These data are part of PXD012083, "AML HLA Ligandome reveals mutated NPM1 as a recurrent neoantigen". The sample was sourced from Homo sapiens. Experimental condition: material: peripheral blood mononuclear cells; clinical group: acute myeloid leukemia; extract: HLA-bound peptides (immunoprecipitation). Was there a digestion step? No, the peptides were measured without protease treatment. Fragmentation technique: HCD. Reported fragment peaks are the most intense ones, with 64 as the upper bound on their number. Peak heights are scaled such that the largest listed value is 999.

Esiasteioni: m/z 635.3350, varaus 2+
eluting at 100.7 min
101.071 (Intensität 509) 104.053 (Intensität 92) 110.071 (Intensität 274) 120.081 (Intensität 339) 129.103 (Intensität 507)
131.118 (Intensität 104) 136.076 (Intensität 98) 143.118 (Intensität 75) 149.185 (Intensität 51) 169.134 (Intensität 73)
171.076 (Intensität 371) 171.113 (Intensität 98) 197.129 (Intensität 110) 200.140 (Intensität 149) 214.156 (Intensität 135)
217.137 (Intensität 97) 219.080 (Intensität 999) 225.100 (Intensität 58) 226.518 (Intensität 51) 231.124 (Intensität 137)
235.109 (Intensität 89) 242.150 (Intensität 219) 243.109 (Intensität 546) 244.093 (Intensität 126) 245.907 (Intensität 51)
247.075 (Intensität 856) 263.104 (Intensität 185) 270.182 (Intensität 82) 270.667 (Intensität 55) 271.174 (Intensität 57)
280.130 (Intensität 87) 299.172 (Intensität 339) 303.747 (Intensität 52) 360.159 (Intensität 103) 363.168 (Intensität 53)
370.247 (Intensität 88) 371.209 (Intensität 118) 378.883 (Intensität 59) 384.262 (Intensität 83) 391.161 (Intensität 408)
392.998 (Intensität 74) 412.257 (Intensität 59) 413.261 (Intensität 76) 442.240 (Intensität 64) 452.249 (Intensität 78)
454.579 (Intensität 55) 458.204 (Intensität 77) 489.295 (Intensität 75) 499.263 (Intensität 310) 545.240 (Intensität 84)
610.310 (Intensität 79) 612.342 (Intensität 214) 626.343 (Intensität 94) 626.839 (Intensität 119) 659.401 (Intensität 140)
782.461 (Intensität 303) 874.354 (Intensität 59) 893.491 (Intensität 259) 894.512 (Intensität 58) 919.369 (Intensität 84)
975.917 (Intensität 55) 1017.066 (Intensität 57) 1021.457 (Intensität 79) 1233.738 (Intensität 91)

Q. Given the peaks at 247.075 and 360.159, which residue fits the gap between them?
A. Between the peaks lies a gap of 113.084, matching leucine or isoleucine (L/I), for which the residue mass is 113.084.

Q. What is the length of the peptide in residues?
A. Residue count: 12.

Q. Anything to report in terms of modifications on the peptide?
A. Nope.

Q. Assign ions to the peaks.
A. y2 (243.109); y3 (371.209); y4 (442.240); y5 (499.263); y6 (612.342); y8 (782.461); b2 (247.075); b3 (360.159); b5 (545.240); y2-18 (225.100); y9-17 (893.491); a2 (219.080); int GI-28 (143.118); int GI (171.113); int AK (200.140); int LQ-28 (214.156); int LQ (242.150); int LQG (299.172); int IGAK (370.247); int LQGI (412.257); immonium Q (101.071); immonium M (104.053); immonium H (110.071)

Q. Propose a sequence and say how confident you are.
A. DMLQGIIGAKHS [99%]

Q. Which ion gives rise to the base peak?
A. Assignment for m/z 219.080: a2, i.e. the first 2 residues (DM), charge 1+, minus CO.

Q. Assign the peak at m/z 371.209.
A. m/z 371.209: y3, the last 3 residues (KHS), charge 1+.

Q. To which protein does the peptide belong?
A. Stomatin (STOM, P27105), residues 274 to 285.

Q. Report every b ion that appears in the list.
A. b2, b3 and b5.